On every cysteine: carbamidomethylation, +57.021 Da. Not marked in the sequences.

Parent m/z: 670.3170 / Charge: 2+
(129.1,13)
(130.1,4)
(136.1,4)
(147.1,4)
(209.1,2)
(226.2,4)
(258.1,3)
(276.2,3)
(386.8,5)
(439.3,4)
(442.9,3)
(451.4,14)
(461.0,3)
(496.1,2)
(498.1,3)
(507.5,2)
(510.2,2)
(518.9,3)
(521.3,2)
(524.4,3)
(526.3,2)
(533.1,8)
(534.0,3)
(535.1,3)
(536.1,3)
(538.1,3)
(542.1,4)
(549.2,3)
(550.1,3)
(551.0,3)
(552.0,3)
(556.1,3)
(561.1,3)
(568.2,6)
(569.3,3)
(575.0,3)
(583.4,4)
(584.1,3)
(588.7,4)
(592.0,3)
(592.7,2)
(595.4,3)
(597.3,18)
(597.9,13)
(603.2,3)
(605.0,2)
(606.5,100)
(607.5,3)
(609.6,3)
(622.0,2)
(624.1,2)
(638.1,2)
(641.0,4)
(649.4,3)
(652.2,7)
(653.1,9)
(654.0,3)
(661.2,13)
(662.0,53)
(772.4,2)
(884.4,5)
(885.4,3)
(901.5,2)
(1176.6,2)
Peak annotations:
y1 147.1
y2 276.2
y3 439.3
y4 568.2
b7 772.4
b8 901.5
b8++ 451.4
b10++ 597.3
y2-H2O 258.1
b8-NH3 884.4
b10-NH3 1176.6
a1 or y1-H2O 129.1
precursor-H2O++ 661.2
immonium Y 136.1
y4 M+1 569.3
b8-NH3 M+1 885.4
Matches:
  RRGEGSEEYEK	0.99
Monoisotopic mass: 1338.6164 Da
Explained intensity: 24%
Cleavages seen: 4 of 10
Protein match: Uncharacterized protein (Tb09.244.2670, Q38CY1)
Species: Trypanosoma brucei
Precursor neutral mass: 1338.619 Da

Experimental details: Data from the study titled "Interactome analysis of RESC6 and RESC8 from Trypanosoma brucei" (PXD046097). The sample analysed here came from Trypanosoma brucei. Conditions of this sample: strain: procyclic form 29-13; material: mitochondrial extract; extract: streptavidin pulldown of biotinylated proteins; genotype: RESC6-TurboID, RESC14 RNAi. The proteins had been digested by trypsin. Instrument: Orbitrap Fusion Lumos (fragmentation by HCD). Fragment m/z values are accurate only to about 0.5.